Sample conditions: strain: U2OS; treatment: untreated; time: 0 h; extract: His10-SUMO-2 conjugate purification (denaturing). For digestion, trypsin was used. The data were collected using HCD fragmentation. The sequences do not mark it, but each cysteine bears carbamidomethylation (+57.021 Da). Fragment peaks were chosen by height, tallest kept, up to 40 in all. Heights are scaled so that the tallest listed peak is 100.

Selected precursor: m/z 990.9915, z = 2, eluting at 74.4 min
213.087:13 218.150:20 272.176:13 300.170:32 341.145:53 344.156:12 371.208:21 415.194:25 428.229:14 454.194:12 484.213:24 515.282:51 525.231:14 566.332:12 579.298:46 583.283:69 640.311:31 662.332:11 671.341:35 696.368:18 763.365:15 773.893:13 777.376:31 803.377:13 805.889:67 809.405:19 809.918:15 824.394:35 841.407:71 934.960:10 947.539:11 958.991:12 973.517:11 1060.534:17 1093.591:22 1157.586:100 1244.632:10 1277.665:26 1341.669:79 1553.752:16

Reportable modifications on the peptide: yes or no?
Yes, oxidation on M14.

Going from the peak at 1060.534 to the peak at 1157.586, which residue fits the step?
The step is 97.052; proline (P) has residue mass 97.053 and matches it.

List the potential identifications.
LWAGPDPSPPSLTM(ox)PAEAK
ID confidence: near certain
Alternative assignments: -

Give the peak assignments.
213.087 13 PD internal
218.150 20 y2
272.176 13 a2
300.170 32 b2
341.145 53 AGPD internal
344.156 12 n/a
371.208 21 b3
415.194 25 n/a
428.229 14 b4
454.194 12 n/a
484.213 24 n/a
515.282 51 y5
525.231 14 n/a
566.332 12 n/a
579.298 46 y11²⁺
583.283 69 n/a
640.311 31 b6
662.332 11 y13-H2O²⁺
671.341 35 y13²⁺
696.368 18 n/a
763.365 15 y7
773.893 13 y16-CH4SO²⁺
777.376 31 y15²⁺
803.377 13 n/a
805.889 67 y16²⁺
809.405 19 y17-CH4SO²⁺
809.918 15 n/a
824.394 35 b8
841.407 71 y17²⁺
934.960 10 n/a
947.539 11 n/a
958.991 12 precursor-CH4SO²⁺
973.517 11 n/a
1060.534 17 y10
1093.591 22 y11-CH4SO
1157.586 100 y11
1244.632 10 n/a
1277.665 26 n/a
1341.669 79 y13
1553.752 16 y15

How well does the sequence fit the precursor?
The deviation from the calculated m/z of 990.9904 is +1.1 ppm.

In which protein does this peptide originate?
Zinc finger protein 462 (ZNF462, Q96JM2), residues 1349 to 1367.

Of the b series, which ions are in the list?
b2, b3, b4, b6 and b8.

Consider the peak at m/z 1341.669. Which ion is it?
The ion at m/z 1341.669 is y13, corresponding to the last 13 residues (PSPPSLTMPAEAK), charge 1+.